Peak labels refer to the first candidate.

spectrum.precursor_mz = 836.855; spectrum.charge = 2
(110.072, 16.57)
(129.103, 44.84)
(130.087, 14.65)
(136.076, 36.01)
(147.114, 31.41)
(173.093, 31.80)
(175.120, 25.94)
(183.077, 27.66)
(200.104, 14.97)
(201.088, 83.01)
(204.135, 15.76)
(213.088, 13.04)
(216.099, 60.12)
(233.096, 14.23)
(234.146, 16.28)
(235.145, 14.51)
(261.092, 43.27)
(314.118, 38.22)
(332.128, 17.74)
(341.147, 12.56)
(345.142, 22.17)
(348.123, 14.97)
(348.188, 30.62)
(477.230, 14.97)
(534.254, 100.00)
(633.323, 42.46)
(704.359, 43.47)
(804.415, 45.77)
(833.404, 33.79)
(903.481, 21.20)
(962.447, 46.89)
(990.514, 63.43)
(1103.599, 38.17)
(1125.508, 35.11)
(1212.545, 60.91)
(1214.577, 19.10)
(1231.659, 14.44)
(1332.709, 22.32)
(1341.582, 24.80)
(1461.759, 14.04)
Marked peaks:
- 147.114: y_1 +K
- 234.146: y_2 +S
- 348.188: y_3 +N
- 477.230: y_4 +E
- 534.254: y_5 +G
- 633.323: y_6 +V
- 704.359: y_7 +A
- 833.404: y_8 +E
- 962.447: y_9 +E
- 1125.508: y_10 +Y
- 1212.545: y_11 +S
- 1341.582: y_12 +E
- 201.088: b_2 +EA
- 332.128: b_3 +M
- 129.103: y_1-H2O
- 130.087: y_1-NH3
- 183.077: b_2-H2O
- 314.118: b_3-H2O
- 173.093: a_2
- 233.096: internal ME-CO
- 261.092: internal ME
- 348.123: internal MES
- 136.076: imm(Y)
Leading candidate: EAMESYEEAVGENSK 99%
Modifications: none
Intensity explained: 66%
Precursor neutral mass: 1671.695 Da
Order not shown by the fragments: E1-A2

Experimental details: The digestion used trypsin. Acquired with HCD fragmentation.